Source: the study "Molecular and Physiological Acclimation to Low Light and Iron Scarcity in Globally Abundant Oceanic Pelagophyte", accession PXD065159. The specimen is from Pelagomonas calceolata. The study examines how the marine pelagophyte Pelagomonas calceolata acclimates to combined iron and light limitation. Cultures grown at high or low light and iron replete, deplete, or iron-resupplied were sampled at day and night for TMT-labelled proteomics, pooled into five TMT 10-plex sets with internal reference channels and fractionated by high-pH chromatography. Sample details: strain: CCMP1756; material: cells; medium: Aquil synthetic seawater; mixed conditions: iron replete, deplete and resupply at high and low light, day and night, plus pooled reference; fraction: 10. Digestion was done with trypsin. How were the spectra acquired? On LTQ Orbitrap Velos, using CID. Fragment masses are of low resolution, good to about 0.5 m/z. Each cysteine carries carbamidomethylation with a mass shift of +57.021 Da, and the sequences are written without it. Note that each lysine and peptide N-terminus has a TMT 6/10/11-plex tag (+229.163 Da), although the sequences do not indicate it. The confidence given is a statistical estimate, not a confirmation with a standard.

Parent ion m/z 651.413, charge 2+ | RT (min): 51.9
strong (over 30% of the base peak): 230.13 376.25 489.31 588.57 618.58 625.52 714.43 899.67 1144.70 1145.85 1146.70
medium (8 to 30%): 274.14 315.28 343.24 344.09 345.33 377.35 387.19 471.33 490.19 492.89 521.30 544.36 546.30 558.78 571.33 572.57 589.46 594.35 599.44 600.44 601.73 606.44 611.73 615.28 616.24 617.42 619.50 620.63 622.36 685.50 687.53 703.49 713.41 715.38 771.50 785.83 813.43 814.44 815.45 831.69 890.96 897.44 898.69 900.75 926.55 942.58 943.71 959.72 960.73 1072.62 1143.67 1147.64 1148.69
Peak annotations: 714.43 [b4]; 588.57 [y3]; 376.25 [y1]; 489.31 [y2]; 471.33 [b2]; 343.24 [b1]; 959.72 [y6]; 715.38 [b4 M+1]; 926.55 [b6]; 813.43 [b5]; 703.49 [y4]; 599.44 [b3]; 589.46 [y3 M+1]; 960.73 [y6 M+1]; 315.28 [a1]; 942.58 [y6-NH3]; 377.35 [y1 M+1]; 571.33 [a3]; 943.71 [y6-NH3 M+1]; 490.19 [y2 M+1]
Possible sequences: {"IQQDVLK": "99%"}
Bonds covered: 6 of 6; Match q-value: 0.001; Organism: Pelagomonas calceolata; Neutral mass: 1300.811 Da; Residues the ladder does not order: none